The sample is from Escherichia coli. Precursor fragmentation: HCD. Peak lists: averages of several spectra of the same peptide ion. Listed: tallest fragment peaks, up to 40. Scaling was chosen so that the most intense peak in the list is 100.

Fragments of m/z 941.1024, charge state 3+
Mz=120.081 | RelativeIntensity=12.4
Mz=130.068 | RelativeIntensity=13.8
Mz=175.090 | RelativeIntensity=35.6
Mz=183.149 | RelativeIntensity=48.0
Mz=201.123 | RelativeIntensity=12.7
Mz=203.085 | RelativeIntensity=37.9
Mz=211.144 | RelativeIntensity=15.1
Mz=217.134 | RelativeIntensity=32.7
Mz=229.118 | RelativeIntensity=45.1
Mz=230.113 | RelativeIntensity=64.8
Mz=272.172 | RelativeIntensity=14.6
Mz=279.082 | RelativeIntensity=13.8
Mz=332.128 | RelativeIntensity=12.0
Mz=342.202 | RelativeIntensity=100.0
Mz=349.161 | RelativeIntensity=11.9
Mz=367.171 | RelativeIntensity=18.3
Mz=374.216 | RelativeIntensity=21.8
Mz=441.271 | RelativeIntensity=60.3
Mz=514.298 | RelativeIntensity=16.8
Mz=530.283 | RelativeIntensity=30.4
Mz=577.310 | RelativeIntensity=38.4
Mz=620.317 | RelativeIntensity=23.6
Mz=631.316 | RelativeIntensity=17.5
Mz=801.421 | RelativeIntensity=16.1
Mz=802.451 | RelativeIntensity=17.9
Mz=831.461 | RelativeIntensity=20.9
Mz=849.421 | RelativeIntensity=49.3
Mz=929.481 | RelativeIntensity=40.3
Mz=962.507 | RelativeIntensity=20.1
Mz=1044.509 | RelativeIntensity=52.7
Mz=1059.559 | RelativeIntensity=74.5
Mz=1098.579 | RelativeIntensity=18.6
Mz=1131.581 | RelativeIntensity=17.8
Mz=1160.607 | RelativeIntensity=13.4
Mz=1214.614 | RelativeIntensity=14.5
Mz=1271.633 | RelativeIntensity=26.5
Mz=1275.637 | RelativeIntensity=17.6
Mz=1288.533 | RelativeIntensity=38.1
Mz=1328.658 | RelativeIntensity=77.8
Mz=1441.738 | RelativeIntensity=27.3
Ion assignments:
y(2): 230.113
y(3): 367.171
y(5): 577.310
y(8): 849.421
y(9): 962.507
y(10): 1059.559
y(10)²⁺: 530.283
y(11): 1160.607
b(2): 203.085
b(3): 332.128
b(11): 1288.533
y(3)-H2O: 349.161
y(12)-H2O: 1271.633
a(2): 175.090
immonium F: 120.081
Candidate sequences: {"MAEGPFPEHYEPFETPLGTNPLHPN": "fairly confident, 90%"}
Modified residues: none
Formula: C129H181N31O39S
Monoisotopic mass: 2820.2854 Da
Protein's organism: Escherichia coli
Order taken from the database: M1-A2, G4-E11, P12-E14, G18-N20, P21-L22, P24-N25